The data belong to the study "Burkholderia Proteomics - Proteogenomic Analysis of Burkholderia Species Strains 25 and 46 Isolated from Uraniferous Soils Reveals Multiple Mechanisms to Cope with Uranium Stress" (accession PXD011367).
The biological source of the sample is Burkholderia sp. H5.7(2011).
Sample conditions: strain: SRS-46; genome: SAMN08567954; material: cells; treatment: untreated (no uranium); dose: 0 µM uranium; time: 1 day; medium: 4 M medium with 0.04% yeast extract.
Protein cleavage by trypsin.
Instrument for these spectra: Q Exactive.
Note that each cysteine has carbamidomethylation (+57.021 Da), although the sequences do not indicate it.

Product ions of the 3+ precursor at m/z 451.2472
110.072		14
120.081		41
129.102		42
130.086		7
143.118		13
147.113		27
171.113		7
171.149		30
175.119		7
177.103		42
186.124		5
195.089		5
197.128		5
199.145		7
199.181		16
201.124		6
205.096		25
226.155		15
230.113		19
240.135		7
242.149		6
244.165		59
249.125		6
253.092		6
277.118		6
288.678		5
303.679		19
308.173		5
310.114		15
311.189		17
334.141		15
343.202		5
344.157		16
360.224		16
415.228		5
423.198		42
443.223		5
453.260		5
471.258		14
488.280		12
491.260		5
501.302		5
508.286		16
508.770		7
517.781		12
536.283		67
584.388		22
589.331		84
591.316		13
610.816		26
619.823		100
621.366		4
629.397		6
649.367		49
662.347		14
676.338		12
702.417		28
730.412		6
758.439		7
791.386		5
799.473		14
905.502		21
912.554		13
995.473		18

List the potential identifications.
IGFEFEKKEPK, probability 99%

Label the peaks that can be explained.
147.113 y1; 244.165 y2; 501.302 y4; 629.397 y5; 758.439 y6; 905.502 y7; 453.260 y7^2; 517.781 y8^2; 591.316 y9^2; 619.823 y10^2; 171.113 b2; 129.102 y1-H2O; 130.086 y1-NH3; 226.155 y2-H2O; 242.149 y4-H2O^2; 508.770 y8-H2O^2; 610.816 y10-H2O^2; 143.118 a2; 334.141 internal GFE; 120.081 imm F
Probable second peptide in the scan: IGHDILITQNVK/3 at m/z 450.93, with 308.173 b3; 360.224 y3; 423.198 b4; 488.280 y4; 536.283 b5; 589.331 y5; 649.367 b6; 702.417 y6